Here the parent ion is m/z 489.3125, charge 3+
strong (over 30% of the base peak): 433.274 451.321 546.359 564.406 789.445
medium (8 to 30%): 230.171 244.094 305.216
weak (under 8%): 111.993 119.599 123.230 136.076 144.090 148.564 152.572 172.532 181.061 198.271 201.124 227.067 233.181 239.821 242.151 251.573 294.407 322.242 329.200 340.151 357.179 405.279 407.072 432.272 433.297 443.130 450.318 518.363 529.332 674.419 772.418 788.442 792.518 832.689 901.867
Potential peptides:
#1 (+304.21)-QLQDILK(+304.21): confident
PTMs: a TMTpro tag on the N-terminus and a TMTpro tag on K7 | Elemental formula: C54[13C]14H118N12[15N]4O18 | Theoretical neutral mass: 1464.9161 Da | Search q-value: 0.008 | Source protein: Protein rogdi homolog (Rogdi, Q3TDK6) | Position in protein: 33-39 | Organism: Mus musculus | Order not fixed by the main ion series: none
Fragment annotation: LQ internal 242.151; QD internal 244.094; cleaved tag 305.216; LQD internal 357.179; a1 405.279; b1 433.274; y1 451.321; a2 518.363; b2-NH3 529.332; b2 546.359; y2 564.406; b3 674.419; b4-NH3 772.418; b4 789.445; y4 792.518

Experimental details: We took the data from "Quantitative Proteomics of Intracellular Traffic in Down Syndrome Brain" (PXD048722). Organism(s): Mus musculus. Sample details: strain: Ts65Dn x B6C3F1 offspring; material: cerebral cortex synaptic fraction; extract: Triton-insoluble synaptic fraction. Peptides were generated by digestion with trypsin. What were the spectra measured on? Orbitrap Fusion.